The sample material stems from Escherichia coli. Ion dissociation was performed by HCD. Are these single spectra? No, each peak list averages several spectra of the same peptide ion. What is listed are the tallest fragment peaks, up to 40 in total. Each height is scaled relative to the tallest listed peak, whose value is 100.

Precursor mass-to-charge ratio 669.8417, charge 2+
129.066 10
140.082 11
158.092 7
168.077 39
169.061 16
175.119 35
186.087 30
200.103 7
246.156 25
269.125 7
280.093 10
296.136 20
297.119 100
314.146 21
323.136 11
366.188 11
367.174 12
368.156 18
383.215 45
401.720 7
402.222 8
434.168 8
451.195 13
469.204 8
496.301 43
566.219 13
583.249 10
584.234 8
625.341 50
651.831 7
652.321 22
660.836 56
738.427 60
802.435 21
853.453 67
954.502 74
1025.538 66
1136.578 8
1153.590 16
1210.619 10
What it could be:
1. QGQATDIEIHAR 0.99
Elemental formula: C55H91N19O20
Bonds covered: 11 of 11
Protein match: ATP-dependent Clp protease proteolytic subunit (clpP, P0A6G7)
Protein positions: 143-154
Taxon: Escherichia coli
Peaks accounted for:
175.119  y1
246.156  y2
383.215  y3
496.301  y4
625.341  y5
738.427  y6
853.453  y7
954.502  y8
1025.538  y9
1153.590  y10
1210.619  y11
186.087  b2
314.146  b3
366.188  y3-17
1136.578  y10-17
168.077  b2-18
169.061  b2-17
296.136  b3-18
297.119  b3-17
367.174  b4-18
368.156  b4-17
469.204  b5-17
583.249  b6-18
584.234  b6-17
158.092  a2
660.836  precursor-18^2+
200.103  int QA